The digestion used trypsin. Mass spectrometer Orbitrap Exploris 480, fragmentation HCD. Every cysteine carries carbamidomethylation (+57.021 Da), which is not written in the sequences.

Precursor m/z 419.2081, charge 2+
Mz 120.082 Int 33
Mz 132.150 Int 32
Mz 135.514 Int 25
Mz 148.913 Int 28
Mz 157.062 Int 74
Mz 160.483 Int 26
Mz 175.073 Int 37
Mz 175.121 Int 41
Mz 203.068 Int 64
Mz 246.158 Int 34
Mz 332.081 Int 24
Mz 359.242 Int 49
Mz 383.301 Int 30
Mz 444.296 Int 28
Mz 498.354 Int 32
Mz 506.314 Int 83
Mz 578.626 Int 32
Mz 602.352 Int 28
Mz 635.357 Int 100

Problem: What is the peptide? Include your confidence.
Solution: SDEFLAR
ID confidence: confident

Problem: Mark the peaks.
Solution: 120.08: imm. F | 175.07: a2 | 175.12: y1 | 203.07: b2 | 246.16: y2 | 359.24: y3 | 506.31: y4 | 635.36: y5

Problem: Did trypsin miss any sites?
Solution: There are none.

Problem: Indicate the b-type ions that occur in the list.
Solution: b2.

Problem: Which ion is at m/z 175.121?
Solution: The ion observed at m/z 175.121 is y1. It represents the last residue (R), charge 1+.

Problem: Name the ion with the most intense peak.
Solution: The identity of the m/z 635.357 peak is y5: the last 5 residues (EFLAR), charge 1+.